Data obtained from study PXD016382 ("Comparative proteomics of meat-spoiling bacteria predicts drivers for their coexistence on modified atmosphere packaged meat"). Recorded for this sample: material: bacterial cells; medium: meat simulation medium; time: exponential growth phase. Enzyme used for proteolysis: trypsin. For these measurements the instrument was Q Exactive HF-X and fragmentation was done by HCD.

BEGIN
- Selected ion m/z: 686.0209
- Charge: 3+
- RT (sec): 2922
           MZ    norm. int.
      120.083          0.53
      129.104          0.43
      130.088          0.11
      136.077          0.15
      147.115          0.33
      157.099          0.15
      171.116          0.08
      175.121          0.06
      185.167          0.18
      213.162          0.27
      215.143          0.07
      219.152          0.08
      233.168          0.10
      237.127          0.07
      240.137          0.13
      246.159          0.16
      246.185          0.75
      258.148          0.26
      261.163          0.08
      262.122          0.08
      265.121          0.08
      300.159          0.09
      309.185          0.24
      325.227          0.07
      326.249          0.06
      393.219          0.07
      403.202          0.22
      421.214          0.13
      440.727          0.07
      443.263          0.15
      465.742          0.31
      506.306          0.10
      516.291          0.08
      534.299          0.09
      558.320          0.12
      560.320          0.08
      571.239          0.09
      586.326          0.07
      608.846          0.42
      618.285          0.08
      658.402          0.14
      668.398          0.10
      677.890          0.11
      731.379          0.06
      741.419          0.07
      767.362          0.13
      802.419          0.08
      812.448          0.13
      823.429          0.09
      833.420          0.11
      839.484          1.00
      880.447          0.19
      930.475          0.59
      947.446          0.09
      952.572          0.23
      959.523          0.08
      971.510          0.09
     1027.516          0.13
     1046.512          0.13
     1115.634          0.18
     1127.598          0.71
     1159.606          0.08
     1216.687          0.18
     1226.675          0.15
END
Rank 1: NSHMTPVIFVPGSEATVNR
Conf.: 0.99
Other possibilities: none in contention
Formula: C89H142N26O28S; Error: +9.8 ppm; Bonds covered: 9 of 18; From protein: Alpha/beta hydrolase (KII88_03340, A0AB35FYZ4); Position in protein: 41-59; Organism: Leuconostoc gelidum; Measured neutral mass: 2055.041 Da; Residues the ladder does not order: S2-T5, P6-V7, G12-E14, A15-N18
Interpreted peaks:
930.48: y9
120.08: imm. F
465.74: y9(2+)
880.45: b8
1027.52: b9
767.36: b7
833.42: y8
571.24: b5
971.51: y18(2+)
560.32: y5
440.73: b8(2+)
175.12: y1